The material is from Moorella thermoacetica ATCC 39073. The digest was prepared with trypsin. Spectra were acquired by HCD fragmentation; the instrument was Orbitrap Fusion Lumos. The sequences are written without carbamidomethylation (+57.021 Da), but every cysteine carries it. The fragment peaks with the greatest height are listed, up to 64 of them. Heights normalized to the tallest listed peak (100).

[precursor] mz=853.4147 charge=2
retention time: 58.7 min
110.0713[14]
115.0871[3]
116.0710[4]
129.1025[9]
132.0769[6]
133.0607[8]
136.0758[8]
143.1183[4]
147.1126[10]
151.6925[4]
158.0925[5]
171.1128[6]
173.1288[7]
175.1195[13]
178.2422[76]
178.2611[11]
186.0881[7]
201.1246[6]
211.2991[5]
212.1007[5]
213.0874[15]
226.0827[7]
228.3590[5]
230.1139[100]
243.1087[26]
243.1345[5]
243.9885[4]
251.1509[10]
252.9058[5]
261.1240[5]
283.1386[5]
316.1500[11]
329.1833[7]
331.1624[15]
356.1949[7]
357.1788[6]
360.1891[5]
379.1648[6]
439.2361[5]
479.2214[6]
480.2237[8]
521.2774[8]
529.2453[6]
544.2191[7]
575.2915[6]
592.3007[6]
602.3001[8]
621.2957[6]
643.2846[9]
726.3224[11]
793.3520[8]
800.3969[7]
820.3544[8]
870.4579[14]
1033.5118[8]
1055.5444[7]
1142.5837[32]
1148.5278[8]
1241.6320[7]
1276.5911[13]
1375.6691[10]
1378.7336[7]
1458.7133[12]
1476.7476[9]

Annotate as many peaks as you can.
133.06  y1
230.11  y2
331.16  y3
243.11  b2
356.19  b3
870.46  b7
1033.51  b8
1148.53  b9
1276.59  b10
1375.67  b11
213.09  y2-17
226.08  b2-17
439.24  b4-18
602.30  b5-18
1458.71  b12-18
173.13  internal VT-28
201.12  internal VT
251.15  internal IH
329.18  internal QVT
529.25  internal IHYD
544.22  internal HYDQ
110.07  immonium H
136.08  immonium Y

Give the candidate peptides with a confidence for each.
1. NQITYIHYDQVTPN - 0.99

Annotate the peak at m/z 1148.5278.
m/z 1148.5278 = b9; the first 9 residues (NQITYIHYD), charge 1+.